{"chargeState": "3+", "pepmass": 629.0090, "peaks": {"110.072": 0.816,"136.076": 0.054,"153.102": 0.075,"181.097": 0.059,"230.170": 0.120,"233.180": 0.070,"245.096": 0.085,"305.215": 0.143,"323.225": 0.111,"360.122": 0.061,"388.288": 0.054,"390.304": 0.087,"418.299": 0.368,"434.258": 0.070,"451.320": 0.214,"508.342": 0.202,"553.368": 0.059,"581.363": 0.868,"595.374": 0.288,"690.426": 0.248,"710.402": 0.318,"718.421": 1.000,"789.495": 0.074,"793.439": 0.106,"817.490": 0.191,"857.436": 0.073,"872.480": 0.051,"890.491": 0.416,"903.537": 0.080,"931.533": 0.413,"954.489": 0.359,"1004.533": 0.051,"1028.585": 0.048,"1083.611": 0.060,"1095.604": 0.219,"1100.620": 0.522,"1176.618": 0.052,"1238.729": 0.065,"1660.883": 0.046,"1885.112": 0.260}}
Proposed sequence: [TMTpro]-IYHVNPM[Oxidation]DSGK[TMTpro] - 99%
Mods: a TMTpro tag on the N-terminus, oxidation on M7 and a TMTpro tag on K11 | Chemical formula: C71[13C]14H135N17[15N]4O24S | Theoretical neutral mass: 1884.0061 Da | Error: -0.5 ppm | Share of listed intensity explained: 78% | Backbone bonds with an ion: 10 of 10 | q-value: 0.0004 | Precursor neutral mass: 1884.005 Da
Interpreted peaks:
- 451.320: y1
- 508.342: y2
- 595.374: y3
- 710.402: y4
- 857.436: y5
- 954.489: y6
- 418.299: b1
- 581.363: b2
- 718.421: b3
- 817.490: b4
- 931.533: b5
- 1028.585: b6
- 793.439: y5-CH4SO
- 890.491: y6-CH4SO
- 1004.533: y7-CH4SO
- 390.304: a1
- 553.368: a2
- 690.426: a3
- 789.495: a4
- 903.537: a5
- 245.096: int PM[Oxidation]
- 360.122: int PM[Oxidation]D
- 110.072: imm(H)
- 136.076: imm(Y)
- 305.215: tag ion

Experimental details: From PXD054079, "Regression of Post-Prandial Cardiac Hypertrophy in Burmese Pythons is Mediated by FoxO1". The sample under study is from Python bivittatus. Conditions of this sample: material: heart ventricle tissue; mixed: pooled feeding timepoints (TMT multiplex). Proteolysis: trypsin. For these measurements the instrument was Q Exactive HF-X. Where isotope peaks gave a fragment's charge, it was converted to its singly charged m/z.